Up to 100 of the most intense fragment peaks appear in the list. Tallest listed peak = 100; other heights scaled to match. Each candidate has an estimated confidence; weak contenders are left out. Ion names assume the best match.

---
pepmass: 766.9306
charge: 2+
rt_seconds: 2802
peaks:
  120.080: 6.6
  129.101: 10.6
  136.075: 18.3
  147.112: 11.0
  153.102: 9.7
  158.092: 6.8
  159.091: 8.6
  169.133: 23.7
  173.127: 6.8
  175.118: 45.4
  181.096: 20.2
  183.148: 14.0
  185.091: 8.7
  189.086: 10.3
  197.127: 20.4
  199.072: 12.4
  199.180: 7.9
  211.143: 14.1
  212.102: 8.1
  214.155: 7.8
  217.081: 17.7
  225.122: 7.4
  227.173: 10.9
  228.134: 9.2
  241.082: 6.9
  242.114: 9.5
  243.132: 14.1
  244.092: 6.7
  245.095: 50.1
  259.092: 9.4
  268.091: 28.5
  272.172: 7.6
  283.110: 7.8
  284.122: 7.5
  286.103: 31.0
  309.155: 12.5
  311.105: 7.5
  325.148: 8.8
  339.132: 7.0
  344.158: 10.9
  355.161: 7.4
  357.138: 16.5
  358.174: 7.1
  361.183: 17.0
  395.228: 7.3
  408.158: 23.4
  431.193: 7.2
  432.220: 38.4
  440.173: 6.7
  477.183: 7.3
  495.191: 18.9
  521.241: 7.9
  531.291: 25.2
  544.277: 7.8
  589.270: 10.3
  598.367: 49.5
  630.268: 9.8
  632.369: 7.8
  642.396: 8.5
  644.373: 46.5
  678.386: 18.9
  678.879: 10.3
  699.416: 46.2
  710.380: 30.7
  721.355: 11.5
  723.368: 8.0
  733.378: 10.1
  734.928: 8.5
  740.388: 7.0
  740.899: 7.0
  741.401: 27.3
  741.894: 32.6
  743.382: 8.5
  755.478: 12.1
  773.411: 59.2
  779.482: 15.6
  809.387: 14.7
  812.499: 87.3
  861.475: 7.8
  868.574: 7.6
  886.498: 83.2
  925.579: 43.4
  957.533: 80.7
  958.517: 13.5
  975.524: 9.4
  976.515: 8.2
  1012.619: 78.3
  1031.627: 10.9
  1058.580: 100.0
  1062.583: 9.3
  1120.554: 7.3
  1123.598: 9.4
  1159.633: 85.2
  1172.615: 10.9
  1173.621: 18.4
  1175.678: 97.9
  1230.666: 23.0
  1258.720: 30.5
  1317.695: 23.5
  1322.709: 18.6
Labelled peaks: 175.12 is y_1 +R; 598.37 is y_5; 699.42 is y_6 +T; 812.50 is y_7 +I; 925.58 is y_8 +I; 1012.62 is y_9 +S; 1175.68 is y_10 +Y; 1322.71 is y_11 +M[+15.9949]; 710.38 is y_12^2+ +P; 211.14 is b_2 +IP; 358.17 is b_3 +M[+15.9949]; 521.24 is b_4 +Y; 721.36 is b_6 +SI; 158.09 is y_1-NH3; 678.39 is y_12-CH4SO^2+; 544.28 is b_5-CH4SO; 183.15 is a_2; 734.93 is precursor-CH4SO^2+; 408.16 is int(PM[+15.9949]Y); 495.19 is int(PM[+15.9949]YS); 136.08 is Y immonium
Candidates:
1. IPM[+15.9949]YSIITPNVLR | very strong
Mods: oxidation on M3
Monoisotopic mass: 1531.8432 Da
Mass error: +2.2 ppm
Explained intensity: 32%
Cleavages seen: 9 of 12
Source protein: Complement C3 (C3, P01027)
Protein positions: 25-37
Taxon: Mus musculus
Precursor neutral mass: 1531.847 Da
Specificity: one end was not made by the enzyme
Order not shown by the fragments: P9-L12

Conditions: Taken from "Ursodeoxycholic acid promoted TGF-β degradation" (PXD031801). The origin of the sample is Mus musculus. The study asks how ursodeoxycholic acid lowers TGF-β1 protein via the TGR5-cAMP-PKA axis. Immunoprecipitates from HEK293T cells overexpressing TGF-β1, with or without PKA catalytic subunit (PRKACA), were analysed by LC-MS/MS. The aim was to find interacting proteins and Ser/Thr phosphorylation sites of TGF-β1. Peptides were produced with trypsin as the protease. Instrument and fragmentation method: Orbitrap Fusion Lumos, HCD.